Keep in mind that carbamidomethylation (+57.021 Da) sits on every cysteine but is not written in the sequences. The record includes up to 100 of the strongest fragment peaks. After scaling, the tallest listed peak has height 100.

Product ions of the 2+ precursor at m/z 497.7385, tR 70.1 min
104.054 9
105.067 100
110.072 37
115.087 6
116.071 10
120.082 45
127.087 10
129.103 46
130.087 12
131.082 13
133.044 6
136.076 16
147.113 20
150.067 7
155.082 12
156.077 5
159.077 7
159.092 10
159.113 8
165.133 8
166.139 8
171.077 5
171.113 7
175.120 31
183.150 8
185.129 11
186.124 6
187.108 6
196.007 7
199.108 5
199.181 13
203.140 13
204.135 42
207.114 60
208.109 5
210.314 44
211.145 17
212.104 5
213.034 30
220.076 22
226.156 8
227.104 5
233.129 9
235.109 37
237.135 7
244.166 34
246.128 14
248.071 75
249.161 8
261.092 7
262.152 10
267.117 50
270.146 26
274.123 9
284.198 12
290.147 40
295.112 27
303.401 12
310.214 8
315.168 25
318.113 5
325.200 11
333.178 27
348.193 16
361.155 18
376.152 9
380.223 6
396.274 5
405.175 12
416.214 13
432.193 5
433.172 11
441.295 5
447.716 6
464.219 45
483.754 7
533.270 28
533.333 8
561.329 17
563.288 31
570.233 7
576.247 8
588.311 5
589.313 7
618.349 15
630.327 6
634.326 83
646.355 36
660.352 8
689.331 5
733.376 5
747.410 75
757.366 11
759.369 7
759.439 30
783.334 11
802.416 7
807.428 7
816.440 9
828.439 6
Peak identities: y1 +K (147.113), y2 +G (204.135), y3 +E (333.178), y4 +M (464.219), y5 +V (563.288), y6 +A (634.326), y7 +L (747.410), b2 +SC (248.071), b3 +L (361.155), b4 +A (432.193), y1-H2O (129.103), y1-NH3 (130.087), y2-H2O (186.124), y2-NH3 (187.108), y3-H2O (315.168), a2 (220.076), internal LAV (284.198), internal MEG (318.113), imm. M (104.054), imm. C(cam) (133.044)
Proposed sequence: SCLAVMEGK - 0.99
Modified residues: only the fixed ones
Chemical formula: C40H71N11O14S2
Theoretical neutral mass: 993.4623 Da
Mass error: +0.1 ppm
Cleavages seen: 7 of 8
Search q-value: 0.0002
Protein: Heat shock 70 kDa protein cognate 5 (Hsc70-5, P29845)
Protein positions: 64-72
Species: Drosophila melanogaster
Neutral mass: 993.462 Da
Residues the ladder does not order: S1-C2

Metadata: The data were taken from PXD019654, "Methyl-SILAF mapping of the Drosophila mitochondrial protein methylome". The sample derives from Drosophila melanogaster. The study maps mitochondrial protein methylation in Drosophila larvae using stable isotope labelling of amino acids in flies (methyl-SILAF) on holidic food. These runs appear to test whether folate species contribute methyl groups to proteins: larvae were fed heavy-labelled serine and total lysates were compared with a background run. The enzyme used for digestion was trypsin. Acquired with HCD fragmentation.